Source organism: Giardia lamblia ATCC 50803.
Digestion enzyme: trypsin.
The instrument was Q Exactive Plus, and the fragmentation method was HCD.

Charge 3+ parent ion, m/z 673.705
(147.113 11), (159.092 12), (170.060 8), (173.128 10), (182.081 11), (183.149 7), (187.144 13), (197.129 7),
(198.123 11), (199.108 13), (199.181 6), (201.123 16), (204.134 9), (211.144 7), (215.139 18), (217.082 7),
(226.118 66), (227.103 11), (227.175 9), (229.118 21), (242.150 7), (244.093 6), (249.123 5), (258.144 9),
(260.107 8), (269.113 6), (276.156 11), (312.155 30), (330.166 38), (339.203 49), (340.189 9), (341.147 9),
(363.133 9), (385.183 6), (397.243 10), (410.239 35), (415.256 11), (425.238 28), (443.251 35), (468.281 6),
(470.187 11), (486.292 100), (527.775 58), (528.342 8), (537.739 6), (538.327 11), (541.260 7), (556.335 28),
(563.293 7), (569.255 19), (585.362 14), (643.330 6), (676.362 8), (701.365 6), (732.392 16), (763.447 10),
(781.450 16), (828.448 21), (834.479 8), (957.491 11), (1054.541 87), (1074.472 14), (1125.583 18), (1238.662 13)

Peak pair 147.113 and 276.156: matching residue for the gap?
The gap comes to 129.043. The residue that fits is glutamate (E), residue mass 129.043.

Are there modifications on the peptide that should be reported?
None to report.

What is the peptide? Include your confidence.
LDTLIPQLAPENEVPLEK, probability 0.99

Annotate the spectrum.
147.11,y_1
276.16,y_2
486.29,y_4
585.36,y_5
828.45,y_7
957.49,y_8
1054.54,y_9
527.78,y_9++
1125.58,y_10
563.29,y_10++
1238.66,y_11
732.39,y_13++
229.12,b_2
330.17,b_3
443.25,b_4
556.34,b_5
781.45,b_7
258.14,y_2-H2O
468.28,y_4-H2O
312.16,b_3-H2O
425.24,b_4-H2O
538.33,b_5-H2O
201.12,a_2
415.26,a_4
528.34,a_5
183.15,internal IP-CO
187.14,internal TL-CO
197.13,internal VP
198.12,internal PQ-CO
199.11,internal PE-CO
199.18,internal LI-CO
211.14,internal IP
215.14,internal TL
217.08,internal DT
226.12,internal PQ
227.10,internal PE
227.18,internal LI
242.15,internal QL
244.09,internal EN
339.20,internal IPQ
340.19,internal PLE
341.15,internal PEN
410.24,internal PQLA
470.19,internal PENE
569.26,internal PENEV